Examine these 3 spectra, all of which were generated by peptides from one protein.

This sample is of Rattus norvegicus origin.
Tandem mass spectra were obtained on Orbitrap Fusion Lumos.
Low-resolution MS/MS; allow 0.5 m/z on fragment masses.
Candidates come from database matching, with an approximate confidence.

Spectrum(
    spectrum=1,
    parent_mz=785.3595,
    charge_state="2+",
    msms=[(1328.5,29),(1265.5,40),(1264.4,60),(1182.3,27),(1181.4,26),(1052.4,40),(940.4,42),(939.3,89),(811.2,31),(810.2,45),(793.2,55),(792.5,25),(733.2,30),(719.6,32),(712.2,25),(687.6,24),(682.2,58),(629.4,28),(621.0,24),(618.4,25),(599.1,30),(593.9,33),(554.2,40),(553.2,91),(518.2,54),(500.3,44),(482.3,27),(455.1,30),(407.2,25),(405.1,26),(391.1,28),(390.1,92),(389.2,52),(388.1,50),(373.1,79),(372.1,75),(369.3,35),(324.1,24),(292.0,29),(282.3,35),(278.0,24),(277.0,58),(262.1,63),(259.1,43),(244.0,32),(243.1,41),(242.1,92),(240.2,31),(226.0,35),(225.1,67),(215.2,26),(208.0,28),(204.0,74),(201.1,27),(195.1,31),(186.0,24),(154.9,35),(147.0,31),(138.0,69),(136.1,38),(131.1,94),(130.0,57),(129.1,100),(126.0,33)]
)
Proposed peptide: LQM[+15.9949]ELEQEYQDK
Estimated probability: 99%
Next best: -
What each peak is: y1-18 = 129.1, imm. Y = 136.1, y1 = 147.0, b2-17 = 225.1, b2 = 242.1, y2 = 262.1, b3-17 or y3-18 = 372.1, b3 = 389.2, y3 = 390.1, y3+i = 391.1, b4 = 518.2, y4 = 553.2, y4+i = 554.2, y5 = 682.2, y6 = 810.2, y7 = 939.3, y7+i = 940.4, y8 = 1052.4, y9 = 1181.4, y10 = 1328.5

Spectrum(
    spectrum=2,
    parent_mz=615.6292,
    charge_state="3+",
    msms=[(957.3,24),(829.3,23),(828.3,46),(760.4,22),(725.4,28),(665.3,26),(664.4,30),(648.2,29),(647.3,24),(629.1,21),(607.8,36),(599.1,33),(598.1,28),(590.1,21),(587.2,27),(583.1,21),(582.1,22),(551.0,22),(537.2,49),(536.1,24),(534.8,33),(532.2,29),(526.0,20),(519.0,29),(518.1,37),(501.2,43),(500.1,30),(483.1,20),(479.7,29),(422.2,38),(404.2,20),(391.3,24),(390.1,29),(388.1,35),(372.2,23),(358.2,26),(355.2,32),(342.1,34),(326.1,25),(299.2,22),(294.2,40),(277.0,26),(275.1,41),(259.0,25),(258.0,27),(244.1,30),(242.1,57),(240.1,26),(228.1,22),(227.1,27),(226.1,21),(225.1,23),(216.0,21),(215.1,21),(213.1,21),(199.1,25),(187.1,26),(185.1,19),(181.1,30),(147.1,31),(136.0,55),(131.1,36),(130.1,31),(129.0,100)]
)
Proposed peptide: LQM[+15.9949]ELEQEYQDKFK
Estimated probability: 99%
Next best: -
What each peak is: y1-18 = 129.0, imm. Y = 136.0, y1 = 147.1, b2-17 = 225.1, b2 = 242.1, y2 = 294.2, y3-18 = 404.2, y3 = 422.2, b4-18 or b8-18^2 = 500.1, b4-17 = 501.2, b4 = 518.1, y4 = 537.2, y9^2 = 607.8, y5-18 = 647.3, y5-17 = 648.2, y10^2 = 664.4, y5 = 665.3, b6 = 760.4, y6 = 828.3, y6+i = 829.3, y7 = 957.3

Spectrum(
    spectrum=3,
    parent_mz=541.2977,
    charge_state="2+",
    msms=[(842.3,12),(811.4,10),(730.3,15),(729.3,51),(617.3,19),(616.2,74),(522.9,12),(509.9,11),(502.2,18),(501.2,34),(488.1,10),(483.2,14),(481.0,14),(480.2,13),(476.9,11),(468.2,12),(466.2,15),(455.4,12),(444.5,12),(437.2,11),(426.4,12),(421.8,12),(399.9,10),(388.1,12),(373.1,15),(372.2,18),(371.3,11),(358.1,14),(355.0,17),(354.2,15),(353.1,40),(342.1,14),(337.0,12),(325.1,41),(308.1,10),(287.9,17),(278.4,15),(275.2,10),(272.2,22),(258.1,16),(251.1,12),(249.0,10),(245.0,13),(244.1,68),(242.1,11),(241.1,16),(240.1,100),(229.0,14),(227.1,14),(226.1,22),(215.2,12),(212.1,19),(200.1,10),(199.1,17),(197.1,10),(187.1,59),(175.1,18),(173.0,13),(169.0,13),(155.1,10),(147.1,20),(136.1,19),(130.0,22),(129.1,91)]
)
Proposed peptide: [-17.0265]-QQILDEKPK
Estimated probability: 99%
Next best: -
What each peak is: y1-18 = 129.1, y1 = 147.1, a2 = 212.1, y2-18 = 226.1, b2 = 240.1, y2 = 244.1, y4^2 = 251.1, a3 = 325.1, b3 = 353.1, y3 = 372.2, y7^2 = 421.8, b4 = 466.2, y4-18 = 483.2, y4 = 501.2, y5 = 616.2, y5+i = 617.3, y6 = 729.3, y6+i = 730.3, y7 = 842.3

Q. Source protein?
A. 1-phosphatidylinositol 4,5-bisphosphate phosphodiesterase beta-1 (Plcb1, P10687).

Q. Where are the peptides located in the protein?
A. QQILDEKPK (1133-1141), LQMELEQEYQDK (1142-1153), LQMELEQEYQDKFK (1142-1155).

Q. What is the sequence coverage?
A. Residue count: 23 covered of 1216 total (2%).